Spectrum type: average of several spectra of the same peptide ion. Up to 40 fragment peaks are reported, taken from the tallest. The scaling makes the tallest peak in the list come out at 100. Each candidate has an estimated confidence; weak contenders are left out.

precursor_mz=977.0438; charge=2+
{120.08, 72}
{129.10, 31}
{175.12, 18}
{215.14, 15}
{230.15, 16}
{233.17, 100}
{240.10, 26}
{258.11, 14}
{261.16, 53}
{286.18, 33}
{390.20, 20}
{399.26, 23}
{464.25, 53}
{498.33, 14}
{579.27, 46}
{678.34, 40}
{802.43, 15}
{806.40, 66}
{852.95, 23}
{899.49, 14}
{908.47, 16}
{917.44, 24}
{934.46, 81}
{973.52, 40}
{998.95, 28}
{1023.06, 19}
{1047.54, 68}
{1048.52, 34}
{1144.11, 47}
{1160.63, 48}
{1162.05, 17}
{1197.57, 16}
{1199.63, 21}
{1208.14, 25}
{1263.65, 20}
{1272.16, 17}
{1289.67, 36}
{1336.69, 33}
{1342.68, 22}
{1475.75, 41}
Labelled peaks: y9 at 1047.54, b3 at 286.18, y1-H2O at 129.10, b4 at 399.26, y12 at 1342.68, b2 at 215.14, b5 at 498.33
Proposed sequence: TIAIVIGTHGWAAE(diox)QLLK
Est. probability: 0.90
Chemical formula: C89H145N23O26
Calculated monoisotopic mass: 1952.0731 Da
Bond coverage: 6 of 17
From protein: PTS system mannose-specific EIIAB component (manX, P69797)
Location: 2-19
Protein's organism: Escherichia coli
Residues the ladder does not order: T1-I2, G7-H9, G10-K18

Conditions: Sample origin: Escherichia coli. For these spectra the fragmentation method was HCD.